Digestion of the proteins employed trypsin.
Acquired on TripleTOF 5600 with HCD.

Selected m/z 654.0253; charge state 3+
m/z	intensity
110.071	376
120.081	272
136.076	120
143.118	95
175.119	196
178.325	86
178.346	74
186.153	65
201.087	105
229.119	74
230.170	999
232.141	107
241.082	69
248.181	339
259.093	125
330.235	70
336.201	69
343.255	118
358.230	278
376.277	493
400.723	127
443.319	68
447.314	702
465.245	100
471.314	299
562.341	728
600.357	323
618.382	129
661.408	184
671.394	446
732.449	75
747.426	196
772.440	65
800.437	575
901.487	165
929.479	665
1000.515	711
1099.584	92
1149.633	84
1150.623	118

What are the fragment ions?
y1+ +K[TMT6plex] = 376.277 | y2+ +A = 447.314 | y3+ +N[Deamidated] = 562.341 | y4+ +V = 661.408 | y5+ +A = 732.449 | b1+ +[TMT6plex]-L = 343.255 | b2+ +Q = 471.314 | b3+ +E = 600.357 | b4+ +A = 671.394 | b5+ +E = 800.437 | b6+ +E = 929.479 | b7+ +A = 1000.515 | b8+ +V = 1099.584 | a2+ = 443.319 | a5+ = 772.440 | a6+ = 901.487 | EA internal = 201.087 | VE internal = 229.119 | EE-H2O internal = 241.082 | EE internal = 259.093 | intact tag = 230.170

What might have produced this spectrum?
[TMT6plex]-LQEAEEAVEAVN[Deamidated]AK[TMT6plex]
Confidence: 99%

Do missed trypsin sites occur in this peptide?
No missed cleavages.